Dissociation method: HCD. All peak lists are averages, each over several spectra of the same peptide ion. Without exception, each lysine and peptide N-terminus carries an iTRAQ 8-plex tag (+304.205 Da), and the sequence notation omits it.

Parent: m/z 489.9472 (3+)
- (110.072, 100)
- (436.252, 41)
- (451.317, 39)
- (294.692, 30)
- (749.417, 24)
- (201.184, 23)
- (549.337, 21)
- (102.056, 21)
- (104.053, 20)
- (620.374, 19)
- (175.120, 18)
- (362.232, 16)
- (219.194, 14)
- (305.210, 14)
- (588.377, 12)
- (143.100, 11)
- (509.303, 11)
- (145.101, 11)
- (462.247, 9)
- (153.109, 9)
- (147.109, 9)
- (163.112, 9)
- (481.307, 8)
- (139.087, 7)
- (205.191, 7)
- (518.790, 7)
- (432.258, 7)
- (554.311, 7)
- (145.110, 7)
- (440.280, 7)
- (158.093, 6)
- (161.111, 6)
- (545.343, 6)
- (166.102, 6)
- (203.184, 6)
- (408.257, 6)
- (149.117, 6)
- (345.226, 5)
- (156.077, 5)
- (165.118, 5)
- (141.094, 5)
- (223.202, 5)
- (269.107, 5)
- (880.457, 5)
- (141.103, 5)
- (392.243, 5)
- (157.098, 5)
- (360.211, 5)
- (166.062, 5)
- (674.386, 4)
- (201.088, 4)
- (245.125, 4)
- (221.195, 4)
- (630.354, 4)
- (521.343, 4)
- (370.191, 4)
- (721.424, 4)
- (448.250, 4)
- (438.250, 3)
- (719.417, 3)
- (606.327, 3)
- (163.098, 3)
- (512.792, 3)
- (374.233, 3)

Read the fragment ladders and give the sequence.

Precursor: m/z 489.9472; charge: 3+; neutral mass: 1466.820 Da.

Beginning at water plus a proton (19.018), read the y ions from the C-terminus:
y1 451.317: +432.299 = K(+304.21)
y2 588.377: +137.060 = H
y3 719.417: +131.040 = M
Intact peptide (MH+) less the final y ion: 748.41 = an open gap

b-ion series, N-terminus onward, starting at 1.007 (a proton):
b1 436.252: +435.245 = M with the terminal +304.21
b2 549.337: +113.085 = L/I
b3 620.374: +71.037 = A
b4 749.417: +129.043 = E
b5 880.457: +131.040 = M
MH+ minus water minus the last b ion: 569.36 = tentatively H + K(+304.21), order unknown

matched_peptide = MIAEMHK; calculated_mass = 1466.820 Da. The masses do not tell L from I, so that choice is not read from the ladders.

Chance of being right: 99%
Matched peaks:
ion	m/z
immonium H	110.072
b1	436.252
y1	451.317
y2++	294.692
b4	749.417
b2	549.337
immonium E	102.056
immonium M	104.053
b3	620.374
intact tag	305.210
y2	588.377
a1	408.257
MH internal	269.107
b5	880.457
y3++	360.211
AE internal	201.088
a2	521.343
a4	721.424
y3	719.417